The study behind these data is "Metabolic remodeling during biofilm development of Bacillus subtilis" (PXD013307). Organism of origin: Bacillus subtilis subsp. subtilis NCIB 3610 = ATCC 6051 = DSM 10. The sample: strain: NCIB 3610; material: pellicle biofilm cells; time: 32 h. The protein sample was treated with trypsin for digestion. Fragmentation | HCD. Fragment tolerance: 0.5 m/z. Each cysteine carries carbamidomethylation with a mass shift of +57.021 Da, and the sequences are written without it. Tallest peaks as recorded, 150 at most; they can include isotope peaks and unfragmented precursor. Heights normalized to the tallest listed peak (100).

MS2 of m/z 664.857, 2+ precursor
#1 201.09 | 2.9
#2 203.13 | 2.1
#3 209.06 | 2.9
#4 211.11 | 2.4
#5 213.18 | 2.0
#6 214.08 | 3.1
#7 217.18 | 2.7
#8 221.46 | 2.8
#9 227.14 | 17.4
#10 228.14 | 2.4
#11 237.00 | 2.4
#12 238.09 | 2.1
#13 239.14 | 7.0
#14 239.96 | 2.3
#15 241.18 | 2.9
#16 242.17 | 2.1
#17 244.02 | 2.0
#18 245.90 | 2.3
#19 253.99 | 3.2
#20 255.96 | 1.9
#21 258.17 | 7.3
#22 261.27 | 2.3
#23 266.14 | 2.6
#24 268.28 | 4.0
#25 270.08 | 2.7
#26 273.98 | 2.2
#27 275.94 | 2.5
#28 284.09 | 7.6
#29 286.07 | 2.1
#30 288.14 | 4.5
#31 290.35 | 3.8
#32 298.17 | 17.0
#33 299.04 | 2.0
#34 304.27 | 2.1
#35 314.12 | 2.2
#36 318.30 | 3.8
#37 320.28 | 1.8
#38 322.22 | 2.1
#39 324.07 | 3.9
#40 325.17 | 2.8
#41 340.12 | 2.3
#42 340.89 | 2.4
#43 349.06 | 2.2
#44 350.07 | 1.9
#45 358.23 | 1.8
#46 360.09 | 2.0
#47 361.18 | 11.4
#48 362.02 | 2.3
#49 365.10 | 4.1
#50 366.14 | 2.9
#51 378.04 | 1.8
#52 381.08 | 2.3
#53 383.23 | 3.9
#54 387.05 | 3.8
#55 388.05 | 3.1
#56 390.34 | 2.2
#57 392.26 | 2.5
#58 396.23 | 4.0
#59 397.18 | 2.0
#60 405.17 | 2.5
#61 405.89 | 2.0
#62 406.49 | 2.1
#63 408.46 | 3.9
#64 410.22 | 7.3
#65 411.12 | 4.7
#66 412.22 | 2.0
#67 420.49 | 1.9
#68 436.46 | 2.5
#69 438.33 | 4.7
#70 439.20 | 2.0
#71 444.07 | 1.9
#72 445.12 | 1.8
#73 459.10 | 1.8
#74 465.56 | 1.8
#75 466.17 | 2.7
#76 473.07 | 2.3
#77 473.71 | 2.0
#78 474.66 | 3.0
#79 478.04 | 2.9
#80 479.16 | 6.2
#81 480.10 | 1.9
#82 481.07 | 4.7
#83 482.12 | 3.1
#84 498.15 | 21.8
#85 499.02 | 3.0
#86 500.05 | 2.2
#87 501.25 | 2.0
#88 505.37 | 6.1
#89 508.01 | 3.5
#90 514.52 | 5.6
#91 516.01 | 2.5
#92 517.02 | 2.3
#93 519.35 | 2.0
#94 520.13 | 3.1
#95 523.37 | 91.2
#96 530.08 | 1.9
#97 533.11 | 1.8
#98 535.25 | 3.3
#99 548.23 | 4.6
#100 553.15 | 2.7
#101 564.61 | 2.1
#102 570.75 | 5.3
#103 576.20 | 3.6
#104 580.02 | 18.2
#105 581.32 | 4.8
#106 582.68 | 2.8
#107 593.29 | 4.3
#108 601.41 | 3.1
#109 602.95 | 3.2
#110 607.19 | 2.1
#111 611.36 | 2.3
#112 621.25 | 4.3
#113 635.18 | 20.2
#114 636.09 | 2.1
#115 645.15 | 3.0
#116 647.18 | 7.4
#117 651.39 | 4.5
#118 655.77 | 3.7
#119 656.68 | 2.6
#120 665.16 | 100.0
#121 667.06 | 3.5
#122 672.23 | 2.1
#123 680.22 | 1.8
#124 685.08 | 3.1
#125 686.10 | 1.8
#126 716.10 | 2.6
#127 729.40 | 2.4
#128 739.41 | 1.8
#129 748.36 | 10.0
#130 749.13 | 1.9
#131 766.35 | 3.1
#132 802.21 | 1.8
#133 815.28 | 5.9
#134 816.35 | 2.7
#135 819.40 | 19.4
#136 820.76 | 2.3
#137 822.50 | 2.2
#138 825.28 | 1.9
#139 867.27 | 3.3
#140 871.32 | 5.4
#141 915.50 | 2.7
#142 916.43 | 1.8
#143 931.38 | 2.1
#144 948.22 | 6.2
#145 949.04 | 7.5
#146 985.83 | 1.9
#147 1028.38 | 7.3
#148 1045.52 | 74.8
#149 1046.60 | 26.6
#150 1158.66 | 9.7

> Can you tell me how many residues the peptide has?
Peptide length = 12 residues.

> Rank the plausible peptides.
AVLPEALHHGER [99%]

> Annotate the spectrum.
266.14 b3-H2O | 284.09 b3 | 304.27 y2 | 361.18 y3 | 362.02 y3+i | 410.22 y7²⁺ | 498.15 y4 | 499.02 y4+i | 523.37 y9²⁺ | 580.02 y10²⁺ | 581.32 b6 | 635.18 y5 | 636.09 y5+i | 748.36 y6 | 819.40 y7 | 1028.38 y9-NH3 | 1045.52 y9 | 1046.60 y9+i | 1158.66 y10

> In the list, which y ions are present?
y2, y3, y4, y5, y6, y7, y9 and y10.

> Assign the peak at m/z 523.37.
m/z 523.37 represents y9²⁺, namely the last 9 residues (PEALHHGER), charge 2+.

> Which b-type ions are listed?
b3 and b6.

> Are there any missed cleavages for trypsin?
No.